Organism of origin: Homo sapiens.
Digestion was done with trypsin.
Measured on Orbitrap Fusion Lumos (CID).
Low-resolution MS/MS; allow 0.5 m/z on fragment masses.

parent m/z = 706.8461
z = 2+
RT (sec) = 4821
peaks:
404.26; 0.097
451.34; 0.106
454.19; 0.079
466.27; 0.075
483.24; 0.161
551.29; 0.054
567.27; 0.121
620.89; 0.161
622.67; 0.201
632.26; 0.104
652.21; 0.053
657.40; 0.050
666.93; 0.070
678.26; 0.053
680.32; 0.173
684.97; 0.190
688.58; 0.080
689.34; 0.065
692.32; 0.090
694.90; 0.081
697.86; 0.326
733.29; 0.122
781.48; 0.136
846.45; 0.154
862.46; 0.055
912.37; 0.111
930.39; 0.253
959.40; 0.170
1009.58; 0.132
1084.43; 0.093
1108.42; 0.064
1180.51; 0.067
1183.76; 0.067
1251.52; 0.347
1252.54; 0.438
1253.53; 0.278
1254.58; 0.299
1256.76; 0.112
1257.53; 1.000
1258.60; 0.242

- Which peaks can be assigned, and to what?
  454.19 is b_1; 466.27 is y_5-NH3; 483.24 is y_5; 567.27 is b_2; 632.26 is y_6; 680.32 is b_3; 697.86 is precursor-H2O 2+; 733.29 is y_7; 781.48 is b_4; 846.45 is y_8; 912.37 is b_5-H2O; 930.39 is b_5; 959.40 is y_9; 1084.43 is b_7

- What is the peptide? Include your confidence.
  [+304.2071]-C[+45.9877]LLTC[+45.9877]PGPGR
Estimated probability: 99%
Competing matches: none found

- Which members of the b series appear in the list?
  b1, b2, b3, b4, b5 and b7.